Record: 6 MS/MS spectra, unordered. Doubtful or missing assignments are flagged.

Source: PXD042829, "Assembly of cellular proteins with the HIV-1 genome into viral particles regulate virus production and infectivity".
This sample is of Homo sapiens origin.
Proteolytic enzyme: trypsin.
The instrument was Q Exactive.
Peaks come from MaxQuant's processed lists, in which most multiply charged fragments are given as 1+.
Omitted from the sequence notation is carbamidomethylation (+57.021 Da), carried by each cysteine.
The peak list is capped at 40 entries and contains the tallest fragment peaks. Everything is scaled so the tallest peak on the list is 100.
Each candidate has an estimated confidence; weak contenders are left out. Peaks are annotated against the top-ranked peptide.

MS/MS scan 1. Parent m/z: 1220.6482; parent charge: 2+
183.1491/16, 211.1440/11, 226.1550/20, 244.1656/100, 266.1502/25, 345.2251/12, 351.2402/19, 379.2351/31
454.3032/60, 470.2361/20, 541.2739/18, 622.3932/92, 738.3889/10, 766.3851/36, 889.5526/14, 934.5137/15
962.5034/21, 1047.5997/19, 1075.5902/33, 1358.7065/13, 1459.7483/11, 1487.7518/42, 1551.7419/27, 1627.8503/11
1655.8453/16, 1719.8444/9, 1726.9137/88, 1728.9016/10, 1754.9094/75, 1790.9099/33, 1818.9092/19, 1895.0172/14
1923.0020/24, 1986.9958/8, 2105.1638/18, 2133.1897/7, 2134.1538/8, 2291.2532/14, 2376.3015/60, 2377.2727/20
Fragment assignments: 183.1491 -> internal PL-CO | 211.1440 -> internal PL | 226.1550 -> y2-H2O+ | 244.1656 -> y2+ | 266.1502 -> internal PAP | 379.2351 -> internal PAPL | 454.3032 -> y4+ | 470.2361 -> b4+ | 541.2739 -> b5+ | 622.3932 -> y6+ | 738.3889 -> a7+ | 766.3851 -> b7+ | 889.5526 -> y9+ | 934.5137 -> a9+ | 962.5034 -> b9+ | 1047.5997 -> a10+ | 1075.5902 -> b10+ | 1358.7065 -> b13-CH4SO+ | 1487.7518 -> b14-CH4SO+ | 1551.7419 -> b14+ | 1655.8453 -> b16-CH4SO+ | 1719.8444 -> b16+ | 1754.9094 -> b17-CH4SO+ | 1790.9099 -> a17+ | 1818.9092 -> b17+ | 1923.0020 -> b19-CH4SO+ | 1986.9958 -> b19+
Ranked matches:
1) RSPEAPQPVIAM[Oxidation]EEPAVPAPLPK, probability 0.90
Backbone bonds with an ion: 10 of 22
Stretches of unproven order: R1-E4, P6-Q7, P8-V9, A11-E14, P15-A16, P18-A19, P20-L21, P22-K23

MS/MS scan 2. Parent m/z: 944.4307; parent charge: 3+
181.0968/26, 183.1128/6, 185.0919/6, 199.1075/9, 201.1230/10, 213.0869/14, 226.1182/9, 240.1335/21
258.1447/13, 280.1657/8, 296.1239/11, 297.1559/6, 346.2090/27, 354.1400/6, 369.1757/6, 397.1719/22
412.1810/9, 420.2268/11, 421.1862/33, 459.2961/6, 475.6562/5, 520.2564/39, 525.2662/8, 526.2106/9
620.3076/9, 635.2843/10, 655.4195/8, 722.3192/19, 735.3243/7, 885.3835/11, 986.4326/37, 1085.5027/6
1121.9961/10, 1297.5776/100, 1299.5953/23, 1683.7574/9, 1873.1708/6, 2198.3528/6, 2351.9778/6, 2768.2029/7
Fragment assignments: 181.0968 -> internal PT-H2O | 185.0919 -> internal DP-CO | 199.1075 -> internal PT | 201.1230 -> a2+ | 213.0869 -> internal DP | 240.1335 -> internal EK-H2O | 258.1447 -> internal EK | 421.1862 -> y4+ | 520.2564 -> y5+ | 635.2843 -> y6+ | 722.3192 -> y7+ | 885.3835 -> y8+ | 986.4326 -> y9+ | 1085.5027 -> y10+ | 1297.5776 -> y12+ | 1683.7574 -> y15+
Ranked matches:
1) IDPTVTM[Oxidation]M[Oxidation]QVEEKPDVTYSDVGGCK, probability 0.90
Backbone bonds with an ion: 9 of 24
Stretches of unproven order: I1-V10, E11-K13, P14-D15, G22-K25

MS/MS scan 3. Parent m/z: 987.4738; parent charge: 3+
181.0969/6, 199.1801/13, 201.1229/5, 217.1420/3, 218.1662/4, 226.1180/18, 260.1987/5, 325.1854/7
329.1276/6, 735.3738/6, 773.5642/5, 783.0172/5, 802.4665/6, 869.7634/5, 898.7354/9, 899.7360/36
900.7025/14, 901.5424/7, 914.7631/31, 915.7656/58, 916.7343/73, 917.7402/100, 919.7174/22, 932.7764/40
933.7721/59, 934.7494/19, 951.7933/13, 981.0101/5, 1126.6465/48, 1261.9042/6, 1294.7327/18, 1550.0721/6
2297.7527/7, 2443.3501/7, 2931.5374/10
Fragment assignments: 199.1801 -> a2+ | 260.1987 -> y2+ | 802.4665 -> y7+ | 901.5424 -> y8+ | 1126.6465 -> y10+ | 1294.7327 -> y12+
Ranked matches:
1) LLEGDGGPNTGGM[Oxidation]GAYCPAPQVSNDLLLK, probability 0.60
2) anything else, probability 0.40

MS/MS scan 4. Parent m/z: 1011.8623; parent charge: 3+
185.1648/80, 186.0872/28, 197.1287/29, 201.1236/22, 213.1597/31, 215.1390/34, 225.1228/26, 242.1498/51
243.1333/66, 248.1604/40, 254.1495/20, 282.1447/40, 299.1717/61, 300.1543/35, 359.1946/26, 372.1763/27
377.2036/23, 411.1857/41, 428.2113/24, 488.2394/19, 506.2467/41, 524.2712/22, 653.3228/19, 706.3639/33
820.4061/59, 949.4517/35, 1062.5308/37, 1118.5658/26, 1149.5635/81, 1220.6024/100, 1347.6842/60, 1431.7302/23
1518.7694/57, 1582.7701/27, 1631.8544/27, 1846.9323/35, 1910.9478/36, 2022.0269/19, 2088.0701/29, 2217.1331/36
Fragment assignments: 185.1648 -> a2+ | 186.0872 -> internal QG | 201.1236 -> internal LS | 213.1597 -> b2+ | 215.1390 -> internal LE-CO | 225.1228 -> internal LE-H2O | 242.1498 -> internal LQ | 243.1333 -> internal LE | 248.1604 -> y2+ | 282.1447 -> internal GLE-H2O | 299.1717 -> internal LQG | 300.1543 -> internal GLE | 359.1946 -> y3-H2O+ | 372.1763 -> internal EIE | 377.2036 -> y3+ | 428.2113 -> internal QGLE | 488.2394 -> y4-H2O+ | 506.2467 -> y4+ | 706.3639 -> y6+ | 820.4061 -> y7+ | 949.4517 -> y8+ | 1062.5308 -> y9+ | 1149.5635 -> y10+ | 1220.6024 -> y11+ | 1431.7302 -> y13-CH4SO+ | 1518.7694 -> y14-CH4SO+ | 1582.7701 -> y14+ | 1631.8544 -> y15-CH4SO+ | 1846.9323 -> y17-CH4SO+ | 1910.9478 -> y17+ | 2217.1331 -> y20-CH4SO+
Ranked matches:
1) VLQGLEIELQSQLSM[Oxidation]KASLENSLEETK, probability 0.90
Backbone bonds with an ion: 12 of 26
Stretches of unproven order: V1-L2, Q3-Q10, S11-L13, S14-K16, S22-L23, T26-K27

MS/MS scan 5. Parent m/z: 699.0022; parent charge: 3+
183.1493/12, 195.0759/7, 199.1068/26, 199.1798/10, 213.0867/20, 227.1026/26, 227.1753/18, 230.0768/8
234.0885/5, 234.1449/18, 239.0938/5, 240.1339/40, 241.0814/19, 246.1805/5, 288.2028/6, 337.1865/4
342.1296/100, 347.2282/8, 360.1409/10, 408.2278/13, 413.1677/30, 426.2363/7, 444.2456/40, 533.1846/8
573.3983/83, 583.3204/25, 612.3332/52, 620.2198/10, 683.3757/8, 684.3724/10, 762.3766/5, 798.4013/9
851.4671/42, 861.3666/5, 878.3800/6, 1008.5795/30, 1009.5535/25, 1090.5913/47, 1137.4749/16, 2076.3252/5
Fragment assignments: 533.1846 -> b4+ | 583.3204 -> y5+ | 620.2198 -> b5+ | 684.3724 -> y6+ | 798.4013 -> y7+ | 861.3666 -> b7+
Ranked matches:
1) M[Oxidation]PCQSLQPEPINTPTHTK, probability 0.90
Backbone bonds with an ion: 6 of 17
Stretches of unproven order: M1-Q4, L6-Q7, P8-I11, P14-K18

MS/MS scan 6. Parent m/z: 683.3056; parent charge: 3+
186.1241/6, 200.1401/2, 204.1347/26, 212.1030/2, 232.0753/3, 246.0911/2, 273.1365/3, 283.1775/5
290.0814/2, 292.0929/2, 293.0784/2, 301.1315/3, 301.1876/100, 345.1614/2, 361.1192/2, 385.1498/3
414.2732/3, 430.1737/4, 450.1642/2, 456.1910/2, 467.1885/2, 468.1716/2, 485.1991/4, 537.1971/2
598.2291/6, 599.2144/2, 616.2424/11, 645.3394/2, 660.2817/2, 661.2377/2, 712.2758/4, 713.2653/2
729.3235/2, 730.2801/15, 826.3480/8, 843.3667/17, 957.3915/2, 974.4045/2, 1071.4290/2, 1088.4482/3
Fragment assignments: 186.1241 -> y2-H2O+ | 204.1347 -> y2+ | 212.1030 -> b2+ | 232.0753 -> internal CA | 246.0911 -> internal MN | 273.1365 -> internal NW-CO | 283.1775 -> y3-H2O+ | 290.0814 -> internal EC | 301.1315 -> internal NW | 301.1876 -> y3+ | 345.1614 -> internal CAI | 361.1192 -> internal ECA | 414.2732 -> y4+ | 430.1737 -> internal NWE | 467.1885 -> b5-H2O+ | 468.1716 -> b5-NH3+ | 485.1991 -> b5+ | 598.2291 -> b6-H2O+ | 599.2144 -> b6-NH3+ | 616.2424 -> b6+ | 645.3394 -> y6+ | 712.2758 -> b7-H2O+ | 730.2801 -> b7+ | 826.3480 -> b8-NH3+ | 843.3667 -> b8+ | 957.3915 -> b9-NH3+ | 974.4045 -> b9+ | 1071.4290 -> b10-NH3+ | 1088.4482 -> b10+
Ranked matches:
1) NPDGTMNLMNWECAIPGK, probability 0.99
Backbone bonds with an ion: 11 of 17
Stretches of unproven order: N1-P2, D3-T5, W11-E12, C13-A14, G17-K18